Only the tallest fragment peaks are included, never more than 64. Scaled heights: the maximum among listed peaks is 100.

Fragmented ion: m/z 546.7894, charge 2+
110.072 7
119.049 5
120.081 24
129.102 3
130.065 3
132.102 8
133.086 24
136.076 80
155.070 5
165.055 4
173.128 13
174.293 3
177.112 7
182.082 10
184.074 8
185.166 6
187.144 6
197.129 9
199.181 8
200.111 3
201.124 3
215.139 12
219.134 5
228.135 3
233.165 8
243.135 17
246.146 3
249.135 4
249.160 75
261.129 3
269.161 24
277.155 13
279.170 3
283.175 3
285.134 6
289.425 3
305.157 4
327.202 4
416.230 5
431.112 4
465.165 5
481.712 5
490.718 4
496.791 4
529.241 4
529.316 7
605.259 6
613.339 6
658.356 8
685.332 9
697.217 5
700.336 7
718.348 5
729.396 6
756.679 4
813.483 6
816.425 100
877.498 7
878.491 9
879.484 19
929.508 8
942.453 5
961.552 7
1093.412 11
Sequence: YLSAELFHL [0.99]
Precursor error: -0.8 ppm
Share of listed intensity explained: 60%
Bonds covered: 8 of 8
Protein's organism: Homo sapiens
Observed mass: 1091.564 Da
Stretches of unproven order: none
Labelled peaks: y7 (816.43), immonium Y (136.08), a2 (249.16), immonium F (120.08), y2 (269.16), internal-EL (243.14), b2 (277.16), internal-LS-CO (173.13), internal-EL-CO (215.14), y1 (132.10), y5 (658.36), y8 (929.51), y4 (529.32), immonium H (110.07), y6 (729.40), internal-FH (285.13), y3 (416.23), internal-LS (201.12)

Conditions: organism=Homo sapiens. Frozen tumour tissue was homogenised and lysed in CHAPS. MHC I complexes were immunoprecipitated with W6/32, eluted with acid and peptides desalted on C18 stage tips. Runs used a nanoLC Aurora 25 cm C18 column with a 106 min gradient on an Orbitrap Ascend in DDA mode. Sample conditions: material: primary tumor tissue (colon); clinical group: colorectal adenocarcinoma; extract: HLA class I peptides (W6/32 immunoprecipitation). The experiment did not involve protease digestion of the sample. Analysis was carried out on Orbitrap Ascend.